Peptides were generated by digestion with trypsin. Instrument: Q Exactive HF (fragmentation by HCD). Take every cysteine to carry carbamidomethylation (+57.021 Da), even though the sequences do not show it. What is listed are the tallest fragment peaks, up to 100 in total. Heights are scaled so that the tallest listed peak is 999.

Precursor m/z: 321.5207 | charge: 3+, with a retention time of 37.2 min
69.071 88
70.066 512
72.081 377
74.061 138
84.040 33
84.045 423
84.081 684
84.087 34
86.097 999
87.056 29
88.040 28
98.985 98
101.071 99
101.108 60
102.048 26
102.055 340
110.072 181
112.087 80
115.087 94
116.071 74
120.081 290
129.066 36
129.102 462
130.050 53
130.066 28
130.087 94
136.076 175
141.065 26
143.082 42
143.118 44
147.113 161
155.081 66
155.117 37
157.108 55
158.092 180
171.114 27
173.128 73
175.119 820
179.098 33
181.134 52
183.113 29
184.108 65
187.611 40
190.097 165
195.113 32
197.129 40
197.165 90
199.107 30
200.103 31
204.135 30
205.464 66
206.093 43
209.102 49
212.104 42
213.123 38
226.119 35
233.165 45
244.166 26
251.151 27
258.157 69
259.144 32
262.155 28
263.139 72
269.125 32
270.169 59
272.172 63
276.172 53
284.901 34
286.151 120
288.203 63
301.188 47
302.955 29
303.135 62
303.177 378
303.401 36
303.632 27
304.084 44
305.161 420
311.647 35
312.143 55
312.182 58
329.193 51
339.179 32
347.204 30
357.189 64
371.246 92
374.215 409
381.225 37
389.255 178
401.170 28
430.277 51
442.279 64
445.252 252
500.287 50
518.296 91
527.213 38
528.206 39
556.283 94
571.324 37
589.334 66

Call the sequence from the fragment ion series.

Neutral mass 961.540 Da (precursor m/z 321.5207, 3+).

y ions, from the C-terminus, starting at water plus a proton (19.018):
y1 175.119: +156.101 = R
y2 303.177: +128.058 = Q
y3 374.215: +71.038 = A
y4 445.252: +71.037 = A
Spacing between the final y ion and MH+: 517.30 = a gap, not read here

From the N-terminus, the b series, with one proton (1.007) as its origin:
b2 276.172: +275.165 = tentatively F + K, order unknown
b3 389.255: +113.083 = L/I
b4 518.296: +129.041 = E
b5 589.334: +71.038 = A
Subtracting water and the last b ion from MH+: 355.20 = a gap, not read here

That gives (275.165 Da)LEAAQR; these steps do not settle the rest. L = Leu or Ile.

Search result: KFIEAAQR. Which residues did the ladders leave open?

KF weighs 275.163, for the gap of 275.165.
The peptide's calculated mass is 961.535 Da.

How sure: 99%
Annotated peaks:
imm(E-H2O): 84.045
imm(K-NH3): 84.081
imm(L/I): 86.097
imm(Q): 101.071
a1: 101.108
imm(E): 102.055
imm(R-NH3): 112.087
imm(F): 120.081
y1-H2O: 157.108
y1-NH3: 158.092
y1: 175.119
y3-NH3++: 179.098
y3++: 187.611
b2-H2O: 258.157
b2-NH3: 259.144
b2: 276.172
y2-NH3: 286.151
y2: 303.177
y3-NH3: 357.189
b3-H2O: 371.246
y3: 374.215
b3: 389.255
y4: 445.252
b4-H2O: 500.287
b4: 518.296
y5-H2O: 556.283
b5-H2O: 571.324
b5: 589.334